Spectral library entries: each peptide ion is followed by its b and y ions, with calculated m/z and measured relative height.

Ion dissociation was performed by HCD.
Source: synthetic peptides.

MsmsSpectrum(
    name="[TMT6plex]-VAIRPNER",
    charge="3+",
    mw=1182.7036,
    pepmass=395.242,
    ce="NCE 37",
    moz=[175.119, 258.132, 304.162, 329.239, 335.234, 392.725, 400.276, 418.204, 428.243, 440.782, 505.303, 513.360, 515.257],
    int=[100, 9, 8, 30, 16, 5, 70, 12, 20, 13, 10, 18, 70],
    ann=["y1", "y4^2+", "y2", "b1", "b4^2+", "y6^2+", "b2", "y3", "y7^2+", "b6^2+", "b7^2+", "b3", "y4"]
)

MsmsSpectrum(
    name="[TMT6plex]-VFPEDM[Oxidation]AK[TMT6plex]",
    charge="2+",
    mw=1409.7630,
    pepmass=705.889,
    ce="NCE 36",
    moz=[329.239, 376.276, 447.313, 468.239, 476.307, 541.773, 573.360, 594.348, 702.402, 709.375, 817.429, 838.418, 935.471, 964.465, 1082.539],
    int=[100, 20, 17, 8, 79, 5, 3, 12, 9, 4, 33, 2, 16, 1, 9],
    ann=["b1", "y1", "y2", "y6^2+", "b2", "y7^2+", "b3", "y3", "b4", "y4", "b5", "y5", "y6", "b6", "y7"]
)

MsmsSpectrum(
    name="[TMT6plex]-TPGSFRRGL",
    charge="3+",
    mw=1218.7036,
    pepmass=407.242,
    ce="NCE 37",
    moz=[132.102, 189.123, 251.166, 324.701, 331.218, 345.224, 368.217, 396.727, 438.250, 445.254, 485.292, 572.324, 719.393, 889.500],
    int=[4, 2, 1, 3, 100, 9, 2, 2, 3, 37, 34, 9, 4, 3],
    ann=["y1", "y2", "y4^2+", "y5^2+", "b1", "y3", "y6^2+", "y7^2+", "b6^2+", "y8^2+", "b3", "b4", "b5", "y8"]
)

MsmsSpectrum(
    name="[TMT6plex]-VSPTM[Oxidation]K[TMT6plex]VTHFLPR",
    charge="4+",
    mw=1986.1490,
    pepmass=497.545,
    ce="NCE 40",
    moz=[175.119, 272.172, 329.239, 335.195, 385.256, 385.719, 416.271, 435.253, 485.951, 513.323, 532.324, 559.836, 609.370, 613.882, 614.371, 659.894, 669.383, 687.400, 728.423, 770.431, 869.499],
    int=[40, 41, 30, 27, 32, 4, 91, 2, 1, 2, 100, 20, 9, 14, 30, 7, 58, 3, 2, 37, 10],
    ann=["y1", "y2", "b1", "y5^2+", "y3", "y6^2+", "b2", "y7^2+", "b9^3+", "b3", "y4", "b6^2+", "b7^2+", "y8^2+", "b4", "b8^2+", "y5", "y9^2+", "b9^2+", "y6", "y7"]
)

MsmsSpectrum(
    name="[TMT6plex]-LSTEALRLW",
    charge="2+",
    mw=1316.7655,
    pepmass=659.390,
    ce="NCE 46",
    moz=[205.097, 318.181, 343.254, 430.286, 474.282, 500.803, 531.334, 587.366, 658.404, 660.377, 731.414, 787.446, 844.498, 888.494, 975.526],
    int=[15, 7, 25, 16, 7, 3, 19, 3, 20, 100, 67, 4, 17, 5, 18],
    ann=["y1", "y2", "b1", "b2", "y3", "b7^2+", "b3", "y4", "y5", "b4", "b5", "y6", "b6", "y7", "y8"]
)

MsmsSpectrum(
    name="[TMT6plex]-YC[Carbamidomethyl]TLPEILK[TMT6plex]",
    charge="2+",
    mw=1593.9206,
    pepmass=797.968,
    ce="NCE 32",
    moz=[376.276, 393.234, 489.360, 553.264, 602.444, 654.312, 731.486, 767.396, 828.539, 941.623, 993.491, 1042.671, 1106.575, 1202.702, 1219.659],
    int=[35, 23, 20, 17, 16, 36, 4, 70, 100, 13, 18, 11, 14, 18, 13],
    ann=["y1", "b1", "y2", "b2", "y3", "b3", "y4", "b4", "y5", "y6", "b6", "y7", "b7", "y8", "b8"]
)

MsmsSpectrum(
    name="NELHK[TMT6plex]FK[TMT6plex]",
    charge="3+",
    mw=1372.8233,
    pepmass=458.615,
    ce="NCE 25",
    moz=[244.093, 357.177, 376.276, 426.250, 440.805, 494.236, 499.785, 509.334, 523.344, 565.876, 630.397],
    int=[32, 14, 24, 34, 62, 9, 4, 100, 38, 40, 3],
    ann=["b2", "b3", "y1", "b5^2+", "y3^2+", "b4", "b6^2+", "y4^2+", "y2", "y5^2+", "y6^2+"]
)

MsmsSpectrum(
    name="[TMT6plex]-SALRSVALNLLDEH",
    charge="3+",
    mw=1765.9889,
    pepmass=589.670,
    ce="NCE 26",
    moz=[156.077, 285.119, 329.216, 372.732, 400.146, 457.785, 513.230, 514.327, 571.348, 627.890, 684.432, 740.357, 741.946, 806.467],
    int=[70, 45, 4, 1, 10, 1, 3, 3, 14, 20, 16, 1, 100, 70],
    ann=["y1", "y2", "b4^2+", "b5^2+", "y3", "b7^2+", "y4", "b8^2+", "b9^2+", "b10^2+", "b11^2+", "y6", "b12^2+", "b13^2+"]
)